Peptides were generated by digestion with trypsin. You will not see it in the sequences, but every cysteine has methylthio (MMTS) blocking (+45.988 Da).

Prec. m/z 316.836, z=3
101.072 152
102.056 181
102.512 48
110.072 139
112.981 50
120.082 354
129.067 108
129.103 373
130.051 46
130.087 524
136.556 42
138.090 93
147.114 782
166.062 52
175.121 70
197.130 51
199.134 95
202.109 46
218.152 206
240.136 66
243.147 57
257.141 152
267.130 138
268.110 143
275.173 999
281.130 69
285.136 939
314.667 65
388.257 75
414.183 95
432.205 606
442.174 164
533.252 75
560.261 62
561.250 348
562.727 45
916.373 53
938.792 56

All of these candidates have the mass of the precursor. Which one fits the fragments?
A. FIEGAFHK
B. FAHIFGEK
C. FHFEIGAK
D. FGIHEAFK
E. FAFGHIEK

Answer: C (FHFEIGAK). b and y ions matched to peaks: 1 for A, 1 for B, 9 for C, 1 for D and 2 for E.

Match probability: 99%
Labelled peaks: {"internal GA-CO": 101.072, "imm E": 102.056, "imm H": 110.072, "imm F": 120.082, "internal GA": 129.067, "y1-H2O+": 129.103, "y1-NH3+": 130.087, "y3++": 138.090, "y1+": 147.114, "y2+": 218.152, "a2+": 257.141, "b2-H2O+": 267.130, "y3+": 275.173, "b4++": 281.130, "b2+": 285.136, "y4+": 388.257, "b3+": 432.205, "a4+": 533.252, "b4+": 561.250}